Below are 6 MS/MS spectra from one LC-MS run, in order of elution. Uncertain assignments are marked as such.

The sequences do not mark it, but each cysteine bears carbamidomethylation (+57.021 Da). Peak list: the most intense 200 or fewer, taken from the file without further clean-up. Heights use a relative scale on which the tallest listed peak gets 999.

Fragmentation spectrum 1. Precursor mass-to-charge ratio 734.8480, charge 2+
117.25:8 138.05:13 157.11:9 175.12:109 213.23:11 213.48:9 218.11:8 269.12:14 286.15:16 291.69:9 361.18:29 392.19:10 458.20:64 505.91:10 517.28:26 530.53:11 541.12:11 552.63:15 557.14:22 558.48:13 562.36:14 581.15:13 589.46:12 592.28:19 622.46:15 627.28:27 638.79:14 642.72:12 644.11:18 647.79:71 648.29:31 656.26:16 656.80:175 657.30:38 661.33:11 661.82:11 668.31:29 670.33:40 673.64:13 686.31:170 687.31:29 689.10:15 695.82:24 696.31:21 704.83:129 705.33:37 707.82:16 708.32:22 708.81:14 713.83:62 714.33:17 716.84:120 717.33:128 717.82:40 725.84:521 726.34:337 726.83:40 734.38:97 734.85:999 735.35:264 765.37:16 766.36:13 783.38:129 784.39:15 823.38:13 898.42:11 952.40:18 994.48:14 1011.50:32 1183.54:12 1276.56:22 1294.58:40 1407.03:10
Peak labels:
175.12 → y1+ +R
361.18 → y3+ +GE
517.28 → y4+ +R
783.38 → y6+ +HE
392.19 → y6++
898.42 → y7+ +N[Deamidated]
1011.50 → y8+ +I
1183.54 → y10+ +GD
592.28 → y10++
670.33 → y11++ +R
286.15 → b2+ +ER
458.20 → b4+ +GD
686.31 → b6+ +IN[Deamidated]
823.38 → b7+ +H
952.40 → b8+ +E
1294.58 → b11+ +RGE
647.79 → b11++
157.11 → y1-H2O+
765.37 → y6-H2O+
766.36 → y6-NH3+
994.48 → y8-NH3+
661.33 → y11-H2O++
269.12 → b2-NH3+
668.31 → b6-H2O+
1276.56 → b11-H2O+
638.79 → b11-H2O++
725.84 → precursor-H2O++
734.85 → precursor++
648.29 → b11++ iso1
661.82 → y11-H2O++ iso1
687.31 → b6+ iso1
735.35 → precursor++ iso1
784.39 → y6+ iso1
Best candidate: ERGDIN[Deamidated]HERGER - confident
Modifications: deamidation on N6
Intensity explained: 63%
Bonds covered: 9 of 11
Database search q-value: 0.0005
Neutral mass: 1467.681 Da

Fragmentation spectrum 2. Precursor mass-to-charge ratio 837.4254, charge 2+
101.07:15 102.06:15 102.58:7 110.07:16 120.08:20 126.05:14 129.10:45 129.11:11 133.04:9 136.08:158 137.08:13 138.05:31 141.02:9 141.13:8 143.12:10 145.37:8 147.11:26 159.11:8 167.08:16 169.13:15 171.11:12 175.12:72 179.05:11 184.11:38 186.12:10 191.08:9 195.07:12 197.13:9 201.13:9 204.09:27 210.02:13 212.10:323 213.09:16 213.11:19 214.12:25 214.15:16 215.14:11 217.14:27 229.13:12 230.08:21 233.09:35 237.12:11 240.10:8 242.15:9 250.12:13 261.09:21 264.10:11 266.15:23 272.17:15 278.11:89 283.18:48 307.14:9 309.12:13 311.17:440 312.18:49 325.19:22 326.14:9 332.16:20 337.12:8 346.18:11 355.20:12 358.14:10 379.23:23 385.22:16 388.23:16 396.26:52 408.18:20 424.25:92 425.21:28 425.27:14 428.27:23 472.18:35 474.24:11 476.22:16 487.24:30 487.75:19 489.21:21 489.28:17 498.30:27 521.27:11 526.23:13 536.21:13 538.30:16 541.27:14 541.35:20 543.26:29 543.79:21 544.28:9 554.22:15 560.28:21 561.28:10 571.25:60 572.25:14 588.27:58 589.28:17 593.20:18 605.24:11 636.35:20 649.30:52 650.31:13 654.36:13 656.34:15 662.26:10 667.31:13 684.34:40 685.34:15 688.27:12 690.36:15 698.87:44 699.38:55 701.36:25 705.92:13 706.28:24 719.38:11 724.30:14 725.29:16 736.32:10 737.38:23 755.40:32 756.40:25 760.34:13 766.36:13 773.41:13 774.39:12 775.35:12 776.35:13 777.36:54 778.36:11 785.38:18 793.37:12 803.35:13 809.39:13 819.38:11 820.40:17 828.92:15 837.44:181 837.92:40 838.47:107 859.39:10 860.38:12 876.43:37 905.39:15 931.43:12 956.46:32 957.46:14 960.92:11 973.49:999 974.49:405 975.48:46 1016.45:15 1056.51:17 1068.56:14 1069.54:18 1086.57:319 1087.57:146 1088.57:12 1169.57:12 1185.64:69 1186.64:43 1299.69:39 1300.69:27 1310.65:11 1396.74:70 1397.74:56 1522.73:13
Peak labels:
175.12 → y1+ +R
388.23 → y3+ +GK[Formyl]
489.28 → y4+ +T
649.30 → y5+ +C
777.36 → y6+ +Q
876.43 → y7+ +V
973.49 → y8+ +P
487.24 → y8++
1086.57 → y9+ +L
543.79 → y9++
1185.64 → y10+ +V
1299.69 → y11+ +N
1396.74 → y12+ +P
698.87 → y12++
278.11 → b2+ +YN
489.21 → b4+ +PN
588.27 → b5+ +V
701.36 → b6+ +L
760.34 → y6-NH3+
956.46 → y8-NH3+
1068.56 → y9-H2O+
1069.54 → y9-NH3+
690.36 → y12-NH3++
261.09 → b2-NH3+
358.14 → b3-NH3+
472.18 → b4-NH3+
571.25 → b5-NH3+
684.34 → b6-NH3+
250.12 → a2+
560.28 → a5+
828.92 → precursor-NH3++
169.13 → int. PV-CO
184.11 → int. NP-CO
186.12 → int. NV-CO
197.13 → int. PV
212.10 → int. NP
214.12 → int. NV
311.17 → int. PNV
325.19 → int. PVQ
326.14 → int. NPN
424.25 → int. PNVL
425.21 → int. NPNV
101.07 → Imm-Q
129.11 → Imm-R
133.04 → Imm-C(cam)
136.08 → Imm-Y
137.08 → Imm-Y iso1
213.11 → int. NP iso1
312.18 → int. PNV iso1
487.75 → y8++ iso1
572.25 → b5-NH3+ iso1
589.28 → b5+ iso1
650.31 → y5+ iso1
685.34 → b6-NH3+ iso1
778.36 → y6+ iso1
957.46 → y8-NH3+ iso1
974.49 → y8+ iso1
975.48 → y8+ iso2
1087.57 → y9+ iso1
1186.64 → y10+ iso1
1300.69 → y11+ iso1
1397.74 → y12+ iso1
Best candidate: YNPNVLPVQCTGK[Formyl]R - likely; YNPNVLPVQCT[Formyl]GKR - unlikely
Positional isomers that this scan does not fully resolve.
Neutral mass: 1672.836 Da

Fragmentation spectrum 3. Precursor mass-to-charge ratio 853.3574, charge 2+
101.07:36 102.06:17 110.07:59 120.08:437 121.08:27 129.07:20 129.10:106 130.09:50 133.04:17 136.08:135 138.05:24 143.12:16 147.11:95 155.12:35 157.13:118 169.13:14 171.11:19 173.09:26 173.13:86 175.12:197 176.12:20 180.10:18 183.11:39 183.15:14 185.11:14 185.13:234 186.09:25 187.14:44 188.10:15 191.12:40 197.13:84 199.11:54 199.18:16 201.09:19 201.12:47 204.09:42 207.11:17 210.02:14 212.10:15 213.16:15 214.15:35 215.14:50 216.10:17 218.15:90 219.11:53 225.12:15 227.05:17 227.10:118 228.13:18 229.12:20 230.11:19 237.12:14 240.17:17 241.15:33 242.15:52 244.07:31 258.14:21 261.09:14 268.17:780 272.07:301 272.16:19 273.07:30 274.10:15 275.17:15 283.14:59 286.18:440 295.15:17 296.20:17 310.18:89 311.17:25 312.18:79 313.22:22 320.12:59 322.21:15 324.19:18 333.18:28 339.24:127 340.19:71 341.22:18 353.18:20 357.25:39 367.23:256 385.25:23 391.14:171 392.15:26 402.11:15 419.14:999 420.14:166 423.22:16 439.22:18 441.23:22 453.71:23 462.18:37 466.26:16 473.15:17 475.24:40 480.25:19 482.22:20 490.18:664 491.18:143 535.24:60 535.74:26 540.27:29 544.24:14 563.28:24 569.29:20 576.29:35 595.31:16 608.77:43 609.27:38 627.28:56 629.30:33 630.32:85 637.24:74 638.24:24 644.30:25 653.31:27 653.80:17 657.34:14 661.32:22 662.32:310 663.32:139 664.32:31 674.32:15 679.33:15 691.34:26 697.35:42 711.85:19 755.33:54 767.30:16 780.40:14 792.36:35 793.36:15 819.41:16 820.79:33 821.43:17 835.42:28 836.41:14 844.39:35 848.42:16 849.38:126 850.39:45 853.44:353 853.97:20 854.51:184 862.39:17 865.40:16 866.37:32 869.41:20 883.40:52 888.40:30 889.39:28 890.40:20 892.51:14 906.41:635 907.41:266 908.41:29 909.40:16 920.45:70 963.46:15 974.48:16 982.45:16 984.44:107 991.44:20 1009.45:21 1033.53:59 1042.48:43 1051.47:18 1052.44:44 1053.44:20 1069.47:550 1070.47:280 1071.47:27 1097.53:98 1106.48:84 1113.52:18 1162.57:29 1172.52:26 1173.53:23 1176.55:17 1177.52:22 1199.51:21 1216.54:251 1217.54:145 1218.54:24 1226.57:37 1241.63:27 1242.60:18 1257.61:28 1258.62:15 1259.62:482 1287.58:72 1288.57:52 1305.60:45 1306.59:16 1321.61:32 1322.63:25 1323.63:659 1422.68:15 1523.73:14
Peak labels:
175.12 → y1+ +R
312.18 → y2+ +H
475.24 → y3+ +Y
576.29 → y4+ +T
792.36 → y6+ +ES
849.38 → y7+ +G
906.41 → y8+ +G
453.71 → y8++
1069.47 → y9+ +Y
535.24 → y9++
1216.54 → y10+ +F
608.77 → y10++
1287.58 → y11+ +A
644.30 → y11++
272.07 → b2+ +CQ[Ammonia-loss]
419.14 → b3+ +F
490.18 → b4+ +A
637.24 → b5+ +F
295.15 → y2-NH3+
888.40 → y8-H2O+
1051.47 → y9-H2O+
1052.44 → y9-NH3+
1199.51 → y10-NH3+
402.11 → b3-NH3+
473.15 → b4-NH3+
133.04 → a1+
244.07 → a2+
391.14 → a3+
462.18 → a4+
191.12 → int. FA-CO
219.11 → int. FA
274.10 → int. GES
102.06 → Imm-E
110.07 → Imm-H
120.08 → Imm-F
136.08 → Imm-Y
121.08 → Imm-F iso1
176.12 → y1+ iso1
273.07 → b2+ iso1
392.15 → a3+ iso1
420.14 → b3+ iso1
491.18 → b4+ iso1
535.74 → y9++ iso1
609.27 → y10++ iso1
638.24 → b5+ iso1
793.36 → y6+ iso1
850.39 → y7+ iso1
907.41 → y8+ iso1
908.41 → y8+ iso2
1053.44 → y9-NH3+ iso1
1070.47 → y9+ iso1
1071.47 → y9+ iso2
1217.54 → y10+ iso1
1218.54 → y10+ iso2
Best candidate: CQ[Ammonia-loss]FAFYGGESTYHR - likely
Neutral mass: 1704.700 Da

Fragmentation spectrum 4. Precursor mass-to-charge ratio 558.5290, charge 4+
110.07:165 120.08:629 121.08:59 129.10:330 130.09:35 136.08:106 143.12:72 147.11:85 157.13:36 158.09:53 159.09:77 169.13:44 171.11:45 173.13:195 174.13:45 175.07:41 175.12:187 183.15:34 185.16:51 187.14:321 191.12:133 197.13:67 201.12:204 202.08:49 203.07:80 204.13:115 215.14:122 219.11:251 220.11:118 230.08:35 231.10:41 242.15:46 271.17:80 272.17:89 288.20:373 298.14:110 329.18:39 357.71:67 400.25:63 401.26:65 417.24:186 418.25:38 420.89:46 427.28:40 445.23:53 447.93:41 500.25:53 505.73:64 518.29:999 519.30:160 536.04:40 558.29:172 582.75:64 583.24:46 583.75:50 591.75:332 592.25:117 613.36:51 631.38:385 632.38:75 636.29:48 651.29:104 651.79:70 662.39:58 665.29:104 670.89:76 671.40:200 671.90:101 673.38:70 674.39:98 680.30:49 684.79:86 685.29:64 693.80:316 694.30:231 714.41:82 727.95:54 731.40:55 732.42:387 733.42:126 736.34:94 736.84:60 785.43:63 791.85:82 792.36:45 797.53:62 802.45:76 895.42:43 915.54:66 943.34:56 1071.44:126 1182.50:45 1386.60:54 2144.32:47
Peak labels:
175.12 → y1+ +R
288.20 → y2+ +L
417.24 → y3+ +E
518.29 → y4+ +T
631.38 → y5+ +L
732.42 → y6+ +T
203.07 → b2+ +N[Deamidated]S
895.42 → b8+
505.73 → b9++ +D
1182.50 → b11+ +GD
591.75 → b11++
665.29 → b12++ +F
1386.60 → b13+ +G
693.80 → b13++
158.09 → y1-NH3+
271.17 → y2-NH3+
613.36 → y5-H2O+
714.41 → y6-H2O+
357.71 → y6-H2O++
298.14 → b3-H2O+
582.75 → b11-H2O++
583.24 → b11-NH3++
684.79 → b13-H2O++
685.29 → b13-NH3++
791.85 → b15-H2O++
175.07 → a2+
143.12 → int. GI-CO
171.11 → int. GI
173.13 → int. SL-CO
187.14 → int. IT-CO
197.13 → int. IT-H2O
201.12 → int. SL
215.14 → int. IT
231.10 → int. TE
445.23 → int. TLTE
110.07 → Imm-H
120.08 → Imm-F
121.08 → Imm-F iso1
174.13 → int. SL-CO iso1
519.30 → y4+ iso1
592.25 → b11++ iso1
694.30 → b13++ iso1
733.42 → y6+ iso1
792.36 → b15-H2O++ iso1
Best candidate: N[Deamidated]SLKEANHDGDFGITLTELR - likely; NSLKEAN[Deamidated]HDGDFGITLTELR - unlikely
Positional isomers that this scan does not fully resolve.
Neutral mass: 2230.087 Da

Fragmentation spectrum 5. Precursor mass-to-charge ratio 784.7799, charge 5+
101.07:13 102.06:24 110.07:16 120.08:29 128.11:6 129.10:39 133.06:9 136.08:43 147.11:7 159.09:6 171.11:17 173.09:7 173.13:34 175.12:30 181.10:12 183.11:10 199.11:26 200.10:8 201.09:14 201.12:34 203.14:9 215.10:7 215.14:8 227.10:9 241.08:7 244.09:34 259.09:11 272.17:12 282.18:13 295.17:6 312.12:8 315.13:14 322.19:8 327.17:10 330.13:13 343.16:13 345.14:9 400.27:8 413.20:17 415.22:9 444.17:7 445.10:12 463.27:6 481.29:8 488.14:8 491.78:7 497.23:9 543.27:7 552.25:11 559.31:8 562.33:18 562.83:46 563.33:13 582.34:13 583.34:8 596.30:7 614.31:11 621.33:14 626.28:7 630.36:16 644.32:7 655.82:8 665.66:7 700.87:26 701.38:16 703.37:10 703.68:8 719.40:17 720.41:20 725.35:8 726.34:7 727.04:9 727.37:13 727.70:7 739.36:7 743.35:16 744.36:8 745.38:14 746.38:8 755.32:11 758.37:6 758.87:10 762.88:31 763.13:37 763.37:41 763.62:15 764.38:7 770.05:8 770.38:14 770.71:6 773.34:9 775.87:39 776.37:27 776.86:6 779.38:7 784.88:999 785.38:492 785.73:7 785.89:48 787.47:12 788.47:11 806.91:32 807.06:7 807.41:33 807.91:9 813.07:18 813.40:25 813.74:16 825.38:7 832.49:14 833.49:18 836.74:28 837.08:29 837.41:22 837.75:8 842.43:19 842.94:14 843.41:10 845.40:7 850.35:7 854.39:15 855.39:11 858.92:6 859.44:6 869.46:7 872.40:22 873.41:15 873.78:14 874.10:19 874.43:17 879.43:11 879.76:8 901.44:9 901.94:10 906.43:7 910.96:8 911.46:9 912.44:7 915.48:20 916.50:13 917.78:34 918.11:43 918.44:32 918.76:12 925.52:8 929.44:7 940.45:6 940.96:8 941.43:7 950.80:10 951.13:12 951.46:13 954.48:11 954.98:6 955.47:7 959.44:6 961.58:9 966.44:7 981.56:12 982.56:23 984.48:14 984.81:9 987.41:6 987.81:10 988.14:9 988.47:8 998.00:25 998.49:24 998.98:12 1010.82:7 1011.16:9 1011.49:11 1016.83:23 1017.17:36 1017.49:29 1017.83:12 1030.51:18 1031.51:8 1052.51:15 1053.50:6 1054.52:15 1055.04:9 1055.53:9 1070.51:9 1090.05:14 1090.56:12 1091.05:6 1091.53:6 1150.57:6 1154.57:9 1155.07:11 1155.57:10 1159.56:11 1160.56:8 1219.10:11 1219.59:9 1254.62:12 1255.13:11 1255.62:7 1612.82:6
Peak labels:
175.12 → y1+ +R
272.17 → y2+ +P
400.27 → y3+ +K
630.36 → y5+ +TE
745.38 → y6+ +D
915.48 → y8+ +GI
1030.51 → y9+ +N[Deamidated]
1159.56 → y10+ +E
644.32 → y11++ +K
700.87 → y12++ +L
1612.82 → y14+ +PD
806.91 → y14++
842.43 → y15++ +A
910.96 → y16++ +H
954.48 → y17++ +S
998.00 → y18++ +S
665.66 → y18+++
703.37 → y19+++ +I
1090.05 → y20++ +A
727.04 → y20+++
1154.57 → y21++ +E
770.05 → y21+++
1219.10 → y22++ +E
813.07 → y22+++
1254.62 → y23++ +A
836.74 → y23+++
879.43 → y24+++ +Q
917.78 → y25+++ +D
950.80 → y26+++ +V
984.48 → y27+++ +T
1016.83 → y28+++ +P
201.12 → b2+ +VT
415.22 → b4+ +VD
543.27 → b5+ +Q
614.31 → b6+ +A
743.35 → b7+ +E
872.40 → b8+ +E
1070.51 → b10+ +PT
183.11 → b2-H2O+
282.18 → b3-H2O+
596.30 → b6-H2O+
725.35 → b7-H2O+
854.39 → b8-H2O+
1052.51 → b10-H2O+
173.13 → a2+
171.11 → int. GI
173.09 → int. AE-CO
181.10 → int. PT-H2O
199.11 → int. PT
200.10 → int. QA
201.09 → int. AE
215.10 → int. VD
227.10 → int. EP
241.08 → int. EE-H2O
244.09 → int. DQ
259.09 → int. EE
312.12 → int. AEE-H2O
315.13 → int. DQA
330.13 → int. AEE
343.16 → int. VDQ
413.20 → int. PTVD
444.17 → int. DQAE
101.07 → Imm-Q
102.06 → Imm-E
110.07 → Imm-H
701.38 → y12++ iso1
726.34 → b7-H2O+ iso1
727.37 → y20+++ iso1
727.70 → y20+++ iso2
744.36 → b7+ iso1
746.38 → y6+ iso1
807.41 → y14++ iso1
807.91 → y14++ iso2
813.40 → y22+++ iso1
813.74 → y22+++ iso2
837.08 → y23+++ iso1
837.41 → y23+++ iso2
837.75 → y23+++ iso3
842.94 → y15++ iso1
855.39 → b8-H2O+ iso1
879.76 → y24+++ iso1
911.46 → y16++ iso1
916.50 → y8+ iso1
918.11 → y25+++ iso1
918.44 → y25+++ iso2
951.13 → y26+++ iso1
954.98 → y17++ iso1
984.81 → y27+++ iso1
1017.17 → y28+++ iso1
1017.49 → y28+++ iso2
1017.83 → y28+++ iso3
1031.51 → y9+ iso1
1053.50 → b10-H2O+ iso1
1090.56 → y20++ iso1
1091.05 → y20++ iso2
1155.07 → y21++ iso1
1155.57 → y21++ iso2
1160.56 → y10+ iso1
1219.59 → y22++ iso1
1255.13 → y23++ iso1
1255.62 → y23++ iso2
Best candidate: VTVDQAEEPTVDQAEEAISSHAPDLKEN[Deamidated]GIDTEKPR - confident
Modifications: deamidation on N28
Intensity explained: 35%
Bonds covered: 30 of 35
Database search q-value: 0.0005
Neutral mass: 3918.863 Da

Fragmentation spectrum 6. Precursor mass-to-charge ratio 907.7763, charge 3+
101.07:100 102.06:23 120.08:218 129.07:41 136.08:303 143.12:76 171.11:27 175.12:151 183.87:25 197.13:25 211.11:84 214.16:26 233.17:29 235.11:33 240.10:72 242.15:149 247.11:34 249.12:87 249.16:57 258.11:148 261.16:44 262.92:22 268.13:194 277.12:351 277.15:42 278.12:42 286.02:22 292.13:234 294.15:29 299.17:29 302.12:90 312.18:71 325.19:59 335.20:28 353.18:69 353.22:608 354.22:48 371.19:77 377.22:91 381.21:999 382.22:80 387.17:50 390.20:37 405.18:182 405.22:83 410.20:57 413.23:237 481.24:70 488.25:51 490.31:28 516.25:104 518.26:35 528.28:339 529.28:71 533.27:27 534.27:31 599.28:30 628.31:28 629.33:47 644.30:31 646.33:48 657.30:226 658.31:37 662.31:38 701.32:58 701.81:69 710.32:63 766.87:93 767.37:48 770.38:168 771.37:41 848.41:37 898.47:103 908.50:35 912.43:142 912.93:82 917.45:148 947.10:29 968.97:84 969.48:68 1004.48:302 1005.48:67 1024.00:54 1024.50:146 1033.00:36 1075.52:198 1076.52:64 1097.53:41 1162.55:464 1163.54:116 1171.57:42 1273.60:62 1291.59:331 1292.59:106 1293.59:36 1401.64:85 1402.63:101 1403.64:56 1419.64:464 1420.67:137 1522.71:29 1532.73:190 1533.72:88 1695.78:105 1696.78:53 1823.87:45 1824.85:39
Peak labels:
175.12 → y1+ +R
312.18 → y2+ +H
413.23 → y3+ +T
657.30 → y5+ +ED
770.38 → y6+ +L
917.45 → y7+ +F
1004.48 → y8+ +S
1075.52 → y9+ +A
1162.55 → y10+ +S
1291.59 → y11+ +E
1419.64 → y12+ +Q
710.32 → y12++
1532.73 → y13+ +I
766.87 → y13++
1695.78 → y14+ +Y
848.41 → y14++
1823.87 → y16+ +GA
912.43 → y16++
968.97 → y17++ +L
1033.00 → y18++ +Q
1097.53 → y19++ +E
211.11 → b2+ +IN[Ammonia-loss]
268.13 → b3+ +G
381.21 → b4+ +I
528.28 → b5+ +F
898.47 → b8+ +EQL
1273.60 → y11-H2O+
1401.64 → y12-H2O+
1402.63 → y12-NH3+
701.32 → y12-H2O++
701.81 → y12-NH3++
1024.00 → y18-H2O++
1024.50 → y18-NH3++
1171.57 → b11-H2O+
353.22 → a4+
129.07 → int. GA
143.12 → int. GI-CO
171.11 → int. GI
214.16 → int. QL-CO
233.17 → int. IF-CO
235.11 → int. AY
240.10 → int. EQ-H2O
242.15 → int. QL
249.12 → int. FE-CO
258.11 → int. EQ
261.16 → int. IF
277.12 → int. FE
292.13 → int. GAY
299.17 → int. QLG
353.18 → int. EQL-H2O
371.19 → int. EQL
387.17 → int. FEQ-H2O
390.20 → int. IFE
405.18 → int. FEQ
518.26 → int. IFEQ
101.07 → Imm-Q
102.06 → Imm-E
120.08 → Imm-F
136.08 → Imm-Y
278.12 → int. FE iso1
354.22 → a4+ iso1
382.22 → b4+ iso1
529.28 → b5+ iso1
767.37 → y13++ iso1
912.93 → y16++ iso1
969.48 → y17++ iso1
1005.48 → y8+ iso1
1163.54 → y10+ iso1
1292.59 → y11+ iso1
1403.64 → y12-NH3+ iso1
1533.72 → y13+ iso1
1696.78 → y14+ iso1
1824.85 → y16+ iso1
Best candidate: IN[Ammonia-loss]GIFEQLGAYIQESASFLEDTHR - likely
Neutral mass: 2720.307 Da

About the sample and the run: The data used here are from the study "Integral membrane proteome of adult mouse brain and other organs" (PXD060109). Sample species: Mus musculus. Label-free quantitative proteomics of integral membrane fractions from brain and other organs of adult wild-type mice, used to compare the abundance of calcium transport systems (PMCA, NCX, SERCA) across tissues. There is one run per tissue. Sample details: genotype: wild type; material: forebrain; extract: integral membrane fraction (carbonate-extracted); time: adult. The digesting enzyme was trypsin.